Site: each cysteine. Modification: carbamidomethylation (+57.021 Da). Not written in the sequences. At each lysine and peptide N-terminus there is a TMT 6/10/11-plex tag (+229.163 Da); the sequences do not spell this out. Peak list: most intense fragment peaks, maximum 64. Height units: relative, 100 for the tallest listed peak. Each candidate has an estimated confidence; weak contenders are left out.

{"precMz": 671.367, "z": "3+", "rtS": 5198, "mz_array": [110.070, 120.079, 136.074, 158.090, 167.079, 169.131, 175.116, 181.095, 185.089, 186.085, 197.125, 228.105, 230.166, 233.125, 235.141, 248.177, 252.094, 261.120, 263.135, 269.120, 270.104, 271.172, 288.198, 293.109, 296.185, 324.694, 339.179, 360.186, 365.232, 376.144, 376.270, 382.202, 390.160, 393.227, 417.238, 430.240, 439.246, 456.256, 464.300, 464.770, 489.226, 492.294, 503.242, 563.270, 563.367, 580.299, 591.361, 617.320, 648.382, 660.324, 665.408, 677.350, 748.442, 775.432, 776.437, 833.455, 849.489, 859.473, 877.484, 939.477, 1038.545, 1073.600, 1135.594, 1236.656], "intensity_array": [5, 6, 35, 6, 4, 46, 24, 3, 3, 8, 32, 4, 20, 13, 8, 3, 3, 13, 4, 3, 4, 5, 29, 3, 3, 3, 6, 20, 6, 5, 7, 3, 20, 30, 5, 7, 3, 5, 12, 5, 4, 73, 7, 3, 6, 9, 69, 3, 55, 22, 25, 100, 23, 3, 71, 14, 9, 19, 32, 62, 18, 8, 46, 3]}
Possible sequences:
1) YVVGQTPVYVPYEIR (confident)
Molecular formula: C93[13C]4H147N20[15N]O25
Theoretical neutral mass: 2011.0982 Da
Bond coverage: 14 of 14
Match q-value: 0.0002
Protein's organism: Mus musculus
Neutral mass: 2011.079 Da
Fragment ions: y5 677.350, b2 492.294, b5 776.437, b3 591.361, y7 939.477, b4 648.382, y9 1135.594, internal PV-CO 169.131, imm Y 136.074, internal PV 197.125, b6 877.484, b1 393.227, y2 288.198, y1 175.116, a5 748.442, y5-NH3 660.324, intact tag 230.166, internal PYE 390.160, internal PVY 360.186, b6-H2O 859.473, y8 1038.545, internal PY 261.120, internal PY-CO 233.125, a2 464.300, y4 580.299, a6 849.489, b8 1073.600, internal GQ 186.085, internal VY-CO 235.141, internal PYEI 503.242, y1-NH3 158.090, a3 563.367, a1 365.232, y5^2 339.179, y3 417.238, y2-NH3 271.172, internal VPYE 489.226, internal VY 263.135, internal YE 293.109, b9 1236.656, y4-NH3 563.270

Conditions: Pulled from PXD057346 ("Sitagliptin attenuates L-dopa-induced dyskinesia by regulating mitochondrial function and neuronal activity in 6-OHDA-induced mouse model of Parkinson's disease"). Source species: Mus musculus. Conditions of this sample: run type: fraction series; material: striatum; mixed conditions: vehicle + L-dopa and sitagliptin + L-dopa; fraction: fraction 09. Digestion of the proteins employed trypsin. Peptides were fragmented with HCD and the spectra were recorded on Orbitrap Exploris 240.